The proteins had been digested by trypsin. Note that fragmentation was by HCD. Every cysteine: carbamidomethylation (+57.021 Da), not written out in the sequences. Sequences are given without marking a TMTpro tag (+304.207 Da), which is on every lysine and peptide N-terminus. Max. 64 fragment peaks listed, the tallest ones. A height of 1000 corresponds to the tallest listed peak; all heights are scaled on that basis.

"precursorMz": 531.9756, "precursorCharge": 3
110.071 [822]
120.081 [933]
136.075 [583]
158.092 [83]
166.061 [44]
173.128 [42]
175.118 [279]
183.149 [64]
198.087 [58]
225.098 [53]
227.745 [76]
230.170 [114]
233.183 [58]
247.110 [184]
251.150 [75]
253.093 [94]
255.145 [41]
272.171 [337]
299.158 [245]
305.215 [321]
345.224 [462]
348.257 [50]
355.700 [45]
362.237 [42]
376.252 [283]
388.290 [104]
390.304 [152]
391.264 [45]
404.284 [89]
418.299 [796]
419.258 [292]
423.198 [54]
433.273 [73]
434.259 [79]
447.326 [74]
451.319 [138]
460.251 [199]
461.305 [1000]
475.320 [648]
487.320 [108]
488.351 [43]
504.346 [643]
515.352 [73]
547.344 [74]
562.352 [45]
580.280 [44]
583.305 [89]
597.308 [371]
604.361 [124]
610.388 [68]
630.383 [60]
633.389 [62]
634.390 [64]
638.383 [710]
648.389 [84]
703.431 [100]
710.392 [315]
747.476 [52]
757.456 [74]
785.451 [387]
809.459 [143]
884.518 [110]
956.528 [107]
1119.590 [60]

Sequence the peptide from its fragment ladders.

For precursor m/z 531.9756 and charge 3+: neutral mass 1592.905 Da.

y series, C-terminal end first, starting from the mass of water plus a proton (19.018):
y1 175.118: +156.100 = R
y3 345.224: +170.106 = a gap (could be A + V, or G + L/I, in either order)
y4 460.251: +115.027 = D
y5 597.308: +137.057 = H
y6 710.392: +113.084 = L/I
y7 809.459: +99.067 = V
y8 956.528: +147.069 = F
y9 1119.590: +163.062 = Y
Step from the final y ion to the whole peptide (MH+): 474.32 = a gap (could be A + V, or G + L/I, after taking off the terminal +304.21, in either order)

b series | from N-terminus | start H+ (1.007):
b1 376.252: +375.245 = A with the terminal +304.21
b2 475.320: +99.068 = V
b3 638.383: +163.063 = Y
b4 785.451: +147.068 = F
b5 884.518: +99.067 = V

These steps get as far as AVYFVLHD{170.106}R, leaving the gaps open. I and L are not distinguished.

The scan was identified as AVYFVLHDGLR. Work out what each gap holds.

170.106 = GL (calculated 170.106)
Whole peptide: calculated 1592.900 Da, measured 1592.905.

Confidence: 99%
Fragment matches: 110.071 (Imm-H), 120.081 (Imm-F), 136.075 (Imm-Y), 158.092 (y1-NH3), 175.118 (y1), 225.098 (HD-CO internal), 251.150 (LH internal), 253.093 (HD internal), 299.158 (y5++), 305.215 (whole tag), 345.224 (y3), 348.257 (a1), 355.700 (y6++), 376.252 (b1), 423.198 (LHDG internal), 447.326 (a2), 460.251 (y4), 475.320 (b2), 580.280 (y5-NH3), 597.308 (y5), 610.388 (a3), 638.383 (b3), 710.392 (y6), 757.456 (a4), 785.451 (b4), 809.459 (y7), 884.518 (b5), 956.528 (y8), 1119.590 (y9)